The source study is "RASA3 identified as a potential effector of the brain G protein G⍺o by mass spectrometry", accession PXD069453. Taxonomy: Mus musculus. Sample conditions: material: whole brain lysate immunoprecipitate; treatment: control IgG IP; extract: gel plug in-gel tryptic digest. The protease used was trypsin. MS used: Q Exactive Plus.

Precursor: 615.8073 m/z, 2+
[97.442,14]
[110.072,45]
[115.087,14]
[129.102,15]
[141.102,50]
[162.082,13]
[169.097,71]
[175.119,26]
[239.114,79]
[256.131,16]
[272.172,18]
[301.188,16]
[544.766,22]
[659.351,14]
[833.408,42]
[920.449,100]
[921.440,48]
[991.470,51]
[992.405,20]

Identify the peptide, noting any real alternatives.
AAPASSSNATTPR (99%)

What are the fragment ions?
175.119 = y(1), 272.172 = y(2), 659.351 = y(6), 833.408 = y(8), 920.449 = y(9), 991.470 = y(10), 544.766 = y(11) 2+, 115.087 = a(2), 141.102 = AP-CO internal, 169.097 = AP internal, 256.131 = PAS internal

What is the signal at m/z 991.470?
For m/z 991.470, the assignment is y(10): the last 10 residues (ASSSNATTPR), charge 1+.